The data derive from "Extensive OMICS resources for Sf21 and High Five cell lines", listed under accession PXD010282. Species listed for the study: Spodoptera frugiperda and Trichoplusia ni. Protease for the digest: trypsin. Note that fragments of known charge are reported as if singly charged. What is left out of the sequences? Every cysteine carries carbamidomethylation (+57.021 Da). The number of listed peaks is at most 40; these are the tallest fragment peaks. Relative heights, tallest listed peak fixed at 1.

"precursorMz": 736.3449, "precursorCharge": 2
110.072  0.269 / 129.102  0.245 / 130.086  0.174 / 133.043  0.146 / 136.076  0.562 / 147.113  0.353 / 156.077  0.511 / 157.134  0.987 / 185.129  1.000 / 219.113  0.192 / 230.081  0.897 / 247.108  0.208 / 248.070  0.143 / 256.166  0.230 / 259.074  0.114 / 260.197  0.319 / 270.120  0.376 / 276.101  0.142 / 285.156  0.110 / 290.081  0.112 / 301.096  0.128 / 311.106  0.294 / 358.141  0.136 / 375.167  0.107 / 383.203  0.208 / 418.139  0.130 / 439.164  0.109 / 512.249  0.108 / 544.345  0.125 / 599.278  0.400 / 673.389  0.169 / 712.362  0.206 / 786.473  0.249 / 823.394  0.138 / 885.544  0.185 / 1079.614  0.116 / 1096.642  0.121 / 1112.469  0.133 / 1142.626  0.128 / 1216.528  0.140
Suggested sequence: ALASCEQLSELNH
Confidence in the match: confident, 99%
Mods: only the fixed ones
Monoisotopic mass: 1470.6773 Da
Mass error: -1.4 ppm
Cleavages seen: 8 of 12
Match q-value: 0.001
Observed mass: 1470.675 Da
Order not shown by the fragments: A1-L2, S4-Q7
Fragment matches: {"110.072": "imm. H", "133.043": "imm. C(cam)", "156.077": "y1", "157.134": "a2", "185.129": "b2", "248.070": "internal SC", "256.166": "b3", "270.120": "y2", "290.081": "internal CE", "383.203": "y3", "418.139": "internal CEQ", "512.249": "y4", "599.278": "y5", "712.362": "y6", "823.394": "y7-17", "1112.469": "y9-17", "1216.528": "y10"}